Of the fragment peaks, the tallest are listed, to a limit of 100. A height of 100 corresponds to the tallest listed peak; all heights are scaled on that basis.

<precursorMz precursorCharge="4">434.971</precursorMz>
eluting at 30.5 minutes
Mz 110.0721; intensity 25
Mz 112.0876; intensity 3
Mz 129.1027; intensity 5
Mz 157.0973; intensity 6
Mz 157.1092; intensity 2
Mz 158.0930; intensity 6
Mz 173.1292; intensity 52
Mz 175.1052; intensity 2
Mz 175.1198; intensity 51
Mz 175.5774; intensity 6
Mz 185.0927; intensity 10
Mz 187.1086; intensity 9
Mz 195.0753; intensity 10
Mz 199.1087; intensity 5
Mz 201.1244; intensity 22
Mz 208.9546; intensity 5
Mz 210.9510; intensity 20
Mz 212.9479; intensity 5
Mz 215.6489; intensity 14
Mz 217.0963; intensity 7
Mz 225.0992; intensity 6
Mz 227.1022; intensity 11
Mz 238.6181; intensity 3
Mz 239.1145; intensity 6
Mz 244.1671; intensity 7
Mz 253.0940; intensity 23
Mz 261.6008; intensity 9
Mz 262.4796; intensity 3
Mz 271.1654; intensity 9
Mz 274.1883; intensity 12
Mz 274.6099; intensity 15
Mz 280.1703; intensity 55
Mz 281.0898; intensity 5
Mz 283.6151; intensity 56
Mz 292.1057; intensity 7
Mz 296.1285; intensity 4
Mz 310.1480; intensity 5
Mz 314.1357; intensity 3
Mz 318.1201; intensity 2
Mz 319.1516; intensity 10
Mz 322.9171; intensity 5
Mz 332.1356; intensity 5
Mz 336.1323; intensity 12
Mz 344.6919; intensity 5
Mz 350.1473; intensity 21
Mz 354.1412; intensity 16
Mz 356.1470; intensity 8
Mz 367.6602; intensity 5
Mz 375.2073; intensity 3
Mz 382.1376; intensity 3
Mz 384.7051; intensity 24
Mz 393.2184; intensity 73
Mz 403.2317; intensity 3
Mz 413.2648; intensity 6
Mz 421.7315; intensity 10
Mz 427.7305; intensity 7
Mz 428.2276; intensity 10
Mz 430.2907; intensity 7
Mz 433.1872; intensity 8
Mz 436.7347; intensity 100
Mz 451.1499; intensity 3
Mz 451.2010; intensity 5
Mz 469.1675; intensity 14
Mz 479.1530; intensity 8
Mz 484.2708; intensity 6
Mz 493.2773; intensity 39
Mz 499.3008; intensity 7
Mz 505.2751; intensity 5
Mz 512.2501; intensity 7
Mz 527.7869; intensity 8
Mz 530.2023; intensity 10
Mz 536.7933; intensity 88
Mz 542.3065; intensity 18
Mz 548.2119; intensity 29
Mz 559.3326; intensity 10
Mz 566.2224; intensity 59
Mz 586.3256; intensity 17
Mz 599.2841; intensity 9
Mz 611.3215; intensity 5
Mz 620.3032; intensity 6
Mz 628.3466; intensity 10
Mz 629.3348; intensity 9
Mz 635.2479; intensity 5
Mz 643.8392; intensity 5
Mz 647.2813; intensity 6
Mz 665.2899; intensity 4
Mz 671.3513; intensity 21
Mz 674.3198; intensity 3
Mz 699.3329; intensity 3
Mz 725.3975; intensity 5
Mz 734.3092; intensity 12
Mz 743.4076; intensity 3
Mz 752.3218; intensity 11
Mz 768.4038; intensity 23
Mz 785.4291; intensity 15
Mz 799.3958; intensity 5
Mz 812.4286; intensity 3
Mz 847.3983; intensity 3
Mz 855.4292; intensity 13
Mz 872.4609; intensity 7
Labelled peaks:
  175.1198 y1 +R
  274.1883 y2 +V
  430.2907 y3 +R
  215.6489 y3²⁺
  559.3326 y4 +E
  280.1703 y4²⁺
  344.6919 y5²⁺ +E
  785.4291 y6 +P
  393.2184 y6²⁺
  262.4796 y6³⁺
  872.4609 y7 +S
  436.7347 y7²⁺
  493.2773 y8²⁺ +L
  536.7933 y9²⁺ +S
  586.3256 y10²⁺ +V
  643.8392 y11²⁺ +D
  350.1473 b3 +PDH
  175.5774 b3²⁺
  566.2224 b5 +TD
  283.6151 b5²⁺
  665.2899 b6 +V
  752.3218 b7 +S
  157.1092 y1-H2O
  158.0930 y1-NH3
  413.2648 y3-NH3
  542.3065 y4-NH3
  271.1654 y4-H2O²⁺
  671.3513 y5-NH3
  768.4038 y6-NH3
  384.7051 y6-NH3²⁺
  855.4292 y7-NH3
  427.7305 y7-H2O²⁺
  484.2708 y8-H2O²⁺
  527.7869 y9-H2O²⁺
  195.0753 b2-H2O
  332.1356 b3-H2O
  433.1872 b4-H2O
  217.0963 b4-H2O²⁺
  548.2119 b5-H2O
  274.6099 b5-H2O²⁺
  647.2813 b6-H2O
  734.3092 b7-H2O
  367.6602 b7-H2O²⁺
  847.3983 b8-H2O
  185.0927 a2
  173.1292 internal-SL-CO
  187.1086 internal-VS
  199.1087 internal-PE-CO
  201.1244 internal-SL
  225.0992 internal-DH-CO
  227.1022 internal-PE
  239.1145 internal-HT
  253.0940 internal-DH
  314.1357 internal-SPE
  336.1323 internal-DHT-H2O
  354.1412 internal-DHT
  356.1470 internal-PEE
  469.1675 internal-DHTD
  512.2501 internal-PEER
  611.3215 internal-PEERV
  110.0721 immonium H
  112.0876 immonium R-NH3
Suggested sequence: PDHTDVSLSPEERVR (confidence 99%)
Calculated monoisotopic mass: 1735.8489 Da | Intensity explained: 83% | Cleavages seen: 12 of 14 | Source protein: AMSH-like protease (STAMBPL1, Q96FJ0) | Protein's organism: Homo sapiens | Observed mass: 1735.855 Da

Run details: The sample is from Homo sapiens. These are HCD spectra.